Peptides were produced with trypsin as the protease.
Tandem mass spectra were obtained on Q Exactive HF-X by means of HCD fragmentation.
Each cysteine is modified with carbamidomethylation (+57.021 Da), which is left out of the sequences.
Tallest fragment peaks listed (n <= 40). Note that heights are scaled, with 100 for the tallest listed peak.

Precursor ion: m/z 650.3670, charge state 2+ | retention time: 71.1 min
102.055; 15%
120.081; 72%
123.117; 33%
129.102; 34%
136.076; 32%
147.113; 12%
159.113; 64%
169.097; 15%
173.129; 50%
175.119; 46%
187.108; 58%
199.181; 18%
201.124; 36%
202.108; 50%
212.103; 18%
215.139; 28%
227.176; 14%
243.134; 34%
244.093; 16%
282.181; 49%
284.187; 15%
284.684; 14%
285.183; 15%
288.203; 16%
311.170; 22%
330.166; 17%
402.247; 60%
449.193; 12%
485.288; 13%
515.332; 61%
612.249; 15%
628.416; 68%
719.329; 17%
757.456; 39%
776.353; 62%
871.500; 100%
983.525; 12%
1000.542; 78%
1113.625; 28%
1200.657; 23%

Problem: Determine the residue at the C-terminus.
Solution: Residue: arginine (R).

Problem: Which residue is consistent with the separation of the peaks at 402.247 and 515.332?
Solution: Measured gap 113.085 versus residue mass 113.084: a match to leucine or isoleucine (L/I).

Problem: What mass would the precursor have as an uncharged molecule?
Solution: Taking the proton mass 1.00728 off the m/z and then multiplying by 2 gives 1298.719 Da.

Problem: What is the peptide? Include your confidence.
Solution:
#1 VSLENELINLR (high)

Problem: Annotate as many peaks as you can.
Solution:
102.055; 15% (E immonium)
120.081; 72% (?)
123.117; 33% (?)
129.102; 34% (?)
136.076; 32% (?)
147.113; 12% (?)
159.113; 64% (a2)
169.097; 15% (b2-H2O)
173.129; 50% (int. SL-CO)
175.119; 46% (y1)
187.108; 58% (b2)
199.181; 18% (int. LI-CO)
201.124; 36% (int. SL)
202.108; 50% (?)
212.103; 18% (?)
215.139; 28% (int. LE-CO)
227.176; 14% (int. LI)
243.134; 34% (int. LE)
244.093; 16% (int. EN)
282.181; 49% (b3-H2O)
284.187; 15% (?)
284.684; 14% (?)
285.183; 15% (?)
288.203; 16% (y2)
311.170; 22% (?)
330.166; 17% (int. SLE)
402.247; 60% (y3)
449.193; 12% (?)
485.288; 13% (?)
515.332; 61% (y4)
612.249; 15% (?)
628.416; 68% (y5)
719.329; 17% (?)
757.456; 39% (y6)
776.353; 62% (?)
871.500; 100% (y7)
983.525; 12% (y8-NH3)
1000.542; 78% (y8)
1113.625; 28% (y9)
1200.657; 23% (y10)

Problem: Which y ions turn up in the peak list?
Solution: y1, y2, y3, y4, y5, y6, y7, y8, y9 and y10.

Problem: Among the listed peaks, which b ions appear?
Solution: b2.

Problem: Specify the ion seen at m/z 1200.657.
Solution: The annotation at m/z 1200.657 is y10, which stands for the last 10 residues (SLENELINLR), charge 1+.

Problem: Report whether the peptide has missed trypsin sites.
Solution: Zero.